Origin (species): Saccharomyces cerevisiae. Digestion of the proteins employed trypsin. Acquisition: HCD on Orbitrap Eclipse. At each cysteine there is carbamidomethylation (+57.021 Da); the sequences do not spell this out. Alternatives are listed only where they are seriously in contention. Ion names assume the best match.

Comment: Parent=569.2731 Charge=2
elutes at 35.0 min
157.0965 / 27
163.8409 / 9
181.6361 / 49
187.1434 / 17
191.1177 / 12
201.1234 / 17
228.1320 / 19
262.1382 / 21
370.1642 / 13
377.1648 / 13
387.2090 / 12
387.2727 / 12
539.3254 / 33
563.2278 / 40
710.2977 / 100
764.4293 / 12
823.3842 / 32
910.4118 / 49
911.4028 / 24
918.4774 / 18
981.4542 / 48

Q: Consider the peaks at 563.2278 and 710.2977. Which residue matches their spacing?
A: The step is 147.0699; phenylalanine (F) has residue mass 147.0684 and matches it.

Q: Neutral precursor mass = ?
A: It comes to 1136.532 Da, via (m/z − 1.00728) × 2.

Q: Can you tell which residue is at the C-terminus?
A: Lysine, symbol K.

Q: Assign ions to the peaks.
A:
262.14: y2 +DK
377.16: y3 +D
563.23: y5 +GE
710.30: y6 +F
823.38: y7 +L
910.41: y8 +S
981.45: y9 +A
157.10: b2 +GV
228.13: b3 +A
201.12: SL internal

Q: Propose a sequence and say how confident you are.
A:
1. GVASLFGEDDK | 99%

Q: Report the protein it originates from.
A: Vacuolar transporter chaperone 3 complex subunit 3 (VTC3, Q02725), residues 531 to 541.

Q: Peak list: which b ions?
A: b2 and b3.